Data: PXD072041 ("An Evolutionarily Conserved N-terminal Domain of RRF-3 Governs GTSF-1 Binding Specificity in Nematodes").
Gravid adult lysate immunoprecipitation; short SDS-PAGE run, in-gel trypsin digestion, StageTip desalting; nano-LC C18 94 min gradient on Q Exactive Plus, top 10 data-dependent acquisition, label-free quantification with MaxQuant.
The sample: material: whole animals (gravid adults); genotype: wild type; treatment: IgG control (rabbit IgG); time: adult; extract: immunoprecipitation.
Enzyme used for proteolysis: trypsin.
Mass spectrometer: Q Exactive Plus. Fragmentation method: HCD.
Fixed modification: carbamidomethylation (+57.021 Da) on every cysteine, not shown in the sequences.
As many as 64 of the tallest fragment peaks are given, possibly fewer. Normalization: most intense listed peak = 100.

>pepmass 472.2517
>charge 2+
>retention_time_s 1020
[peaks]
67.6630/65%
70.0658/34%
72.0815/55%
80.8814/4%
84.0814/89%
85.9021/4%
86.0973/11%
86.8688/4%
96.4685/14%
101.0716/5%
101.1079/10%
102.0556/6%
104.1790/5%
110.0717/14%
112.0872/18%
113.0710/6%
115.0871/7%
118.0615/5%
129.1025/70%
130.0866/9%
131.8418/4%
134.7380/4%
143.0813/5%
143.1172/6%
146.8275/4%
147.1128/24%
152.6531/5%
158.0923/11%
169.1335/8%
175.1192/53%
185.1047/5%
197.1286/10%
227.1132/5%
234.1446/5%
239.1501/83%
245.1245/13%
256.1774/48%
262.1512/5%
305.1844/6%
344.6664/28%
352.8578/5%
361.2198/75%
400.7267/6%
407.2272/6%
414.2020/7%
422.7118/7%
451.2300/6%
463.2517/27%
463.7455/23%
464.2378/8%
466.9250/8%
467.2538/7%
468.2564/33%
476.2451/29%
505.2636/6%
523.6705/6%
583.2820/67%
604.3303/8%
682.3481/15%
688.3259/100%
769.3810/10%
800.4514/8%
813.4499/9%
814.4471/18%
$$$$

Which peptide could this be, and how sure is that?
VRPDDVSR (99%)

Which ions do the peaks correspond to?
70.0658 [imm(P)], 72.0815 [imm(V)], 112.0872 [imm(R-NH3)], 158.0923 [y(1)-NH3], 175.1192 [y(1)], 239.1501 [b(2)-NH3], 245.1245 [y(2)-NH3], 256.1774 [b(2)], 262.1512 [y(2)], 344.6664 [y(6)++], 361.2198 [y(3)], 414.2020 [y(7)-NH3++], 422.7118 [y(7)++], 451.2300 [b(4)-NH3], 463.2517 [precursor-H2O++], 468.2564 [b(4)], 476.2451 [y(4)], 583.2820 [b(5)], 682.3481 [b(6)], 688.3259 [y(6)], 769.3810 [b(7)]

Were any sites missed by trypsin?
Missed cleavages: none.

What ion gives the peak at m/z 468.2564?
m/z 468.2564 represents b(4), namely the first 4 residues (VRPD), charge 1+.